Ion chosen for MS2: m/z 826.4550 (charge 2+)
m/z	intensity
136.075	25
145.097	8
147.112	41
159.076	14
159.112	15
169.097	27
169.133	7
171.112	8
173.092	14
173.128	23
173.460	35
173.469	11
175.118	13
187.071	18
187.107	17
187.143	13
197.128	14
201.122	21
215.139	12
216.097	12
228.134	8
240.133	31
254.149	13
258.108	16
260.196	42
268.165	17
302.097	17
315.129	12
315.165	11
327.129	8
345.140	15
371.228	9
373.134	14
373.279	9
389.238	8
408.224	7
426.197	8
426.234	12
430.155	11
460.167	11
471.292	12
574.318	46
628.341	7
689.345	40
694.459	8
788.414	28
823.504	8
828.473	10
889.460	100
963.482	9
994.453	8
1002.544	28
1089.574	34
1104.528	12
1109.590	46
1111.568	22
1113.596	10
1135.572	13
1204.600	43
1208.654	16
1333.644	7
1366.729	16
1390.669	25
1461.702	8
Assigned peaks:
ion	m/z
y1+ +K	147.112
y2+ +I	260.196
y3+ +I	373.279
y6+ +HAL	694.459
y7+ +E	823.504
y10+ +GND	1109.590
y11+ +V	1208.654
y13+ +GT	1366.729
b2+ +AT	173.092
b3-H2O+	268.165
b5-H2O+	426.234
a2+	145.097
Hits:
1. ATIGTVGNDEHALIIK (prob. 99%)
Mods: none; Molecular formula: C72H122N20O24; Intensity explained: 20%; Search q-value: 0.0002; Neutral mass: 1650.895 Da; Order not fixed by the main ion series: A1-T2, G4-T5, G7-D9, H11-L13

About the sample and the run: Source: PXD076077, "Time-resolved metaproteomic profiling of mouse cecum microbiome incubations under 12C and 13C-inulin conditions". Digestion of the proteins employed trypsin. Fragment spectra were generated by HCD and measured on Orbitrap Fusion.